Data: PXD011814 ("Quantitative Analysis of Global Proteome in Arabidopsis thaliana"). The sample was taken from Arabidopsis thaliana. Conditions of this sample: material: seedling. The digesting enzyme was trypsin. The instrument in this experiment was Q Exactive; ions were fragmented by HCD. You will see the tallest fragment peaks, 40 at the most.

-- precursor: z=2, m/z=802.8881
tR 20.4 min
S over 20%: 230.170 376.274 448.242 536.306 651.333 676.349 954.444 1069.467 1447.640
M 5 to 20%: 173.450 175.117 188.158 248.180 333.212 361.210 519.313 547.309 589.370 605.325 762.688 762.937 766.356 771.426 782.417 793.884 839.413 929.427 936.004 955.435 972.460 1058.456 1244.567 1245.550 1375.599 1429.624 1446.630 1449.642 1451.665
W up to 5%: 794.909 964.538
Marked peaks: y1 +K(tmt) = 376.274, y2 +C(cam) = 536.306, y3 +N(deam) = 651.333, y4 +D = 766.356, y5 +Y = 929.427, y6 +E = 1058.456, y8 +SV = 1244.567, b1 +(tmt)-M = 361.210, b2 +S = 448.242, b3 +V = 547.309, b4 +E = 676.349, b5 +Y = 839.413, b6 +D = 954.444, b7 +N(deam) = 1069.467, a1 = 333.212, a3 = 519.313, precursor-H2O++ = 793.884, intact tag = 230.170
First choice: (tmt)-MSVEYDN(deam)C(cam)K(tmt)
Est. probability: 99%
Mass error: -0.7 ppm
Share of listed intensity explained: 68%
Bonds covered: 8 of 8
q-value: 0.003
Precursor neutral mass: 1603.762 Da
Residues the ladder does not order: none